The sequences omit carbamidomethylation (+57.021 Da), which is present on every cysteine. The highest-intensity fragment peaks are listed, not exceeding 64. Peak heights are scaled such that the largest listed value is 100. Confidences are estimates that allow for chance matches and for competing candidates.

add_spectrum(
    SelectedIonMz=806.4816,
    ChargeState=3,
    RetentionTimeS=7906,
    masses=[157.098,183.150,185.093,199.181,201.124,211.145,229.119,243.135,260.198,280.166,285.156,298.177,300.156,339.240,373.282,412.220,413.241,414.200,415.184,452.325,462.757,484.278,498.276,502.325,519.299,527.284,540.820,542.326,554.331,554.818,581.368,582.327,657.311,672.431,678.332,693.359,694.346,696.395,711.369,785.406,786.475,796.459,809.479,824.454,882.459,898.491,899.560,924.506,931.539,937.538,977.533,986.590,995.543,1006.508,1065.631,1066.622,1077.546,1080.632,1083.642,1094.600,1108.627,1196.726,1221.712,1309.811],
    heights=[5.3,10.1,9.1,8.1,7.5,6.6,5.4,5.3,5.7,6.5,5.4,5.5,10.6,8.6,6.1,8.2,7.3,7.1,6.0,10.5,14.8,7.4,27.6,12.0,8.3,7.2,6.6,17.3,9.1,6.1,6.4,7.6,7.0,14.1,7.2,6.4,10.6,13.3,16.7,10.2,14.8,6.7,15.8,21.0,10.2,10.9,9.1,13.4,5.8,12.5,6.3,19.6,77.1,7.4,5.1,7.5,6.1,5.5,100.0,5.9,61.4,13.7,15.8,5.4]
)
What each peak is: y2 = 260.198; y3 = 373.282; y4 = 502.325; y6 = 672.431; y7 = 786.475; y8 = 899.560; y9 = 986.590; y10 = 1083.642; y10^2 = 542.326; y11 = 1196.726; y12 = 1309.811; b2 = 211.145; b3 = 339.240; b4 = 452.325; b5 = 581.368; b6 = 696.395; b7 = 809.479; b8 = 924.506; b8^2 = 462.757; b9 = 995.543; b9^2 = 498.276; b10 = 1108.627; b10^2 = 554.818; b11 = 1221.712; y10-H2O = 1065.631; y10-NH3 = 1066.622; b9-H2O = 977.533; a2 = 183.150; a10 = 1080.632; internal PS-CO = 157.098; internal PS = 185.093; internal SL = 201.124; internal DL = 229.119; internal IE = 243.135; internal LPS-H2O = 280.166; internal LNG = 285.156; internal LPS = 298.177; internal LDA = 300.156; internal PSLN = 412.220; internal LDAI = 413.241; internal NGLE = 414.200; internal DLDA = 415.184; internal PSLNGL = 582.327
Best hit: PIKIEDLDAIILPSLNGLELIK - 0.99
Mods: none | Calculated monoisotopic mass: 2416.4193 Da | Precursor error: +1.5 ppm | Intensity explained: 77% | Bond coverage: 18 of 21 | Source protein: Sigma-54 interaction domain protein (atoC, D5RBS7) | Taxon: Fusobacterium nucleatum

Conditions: Biological source: Fusobacterium nucleatum subsp. nucleatum ATCC 23726. The sample: strain: ATCC 23726; material: cells; genome: NZ_CP028109.1. Proteolytic enzyme: trypsin. Instrument: Orbitrap Fusion, HCD.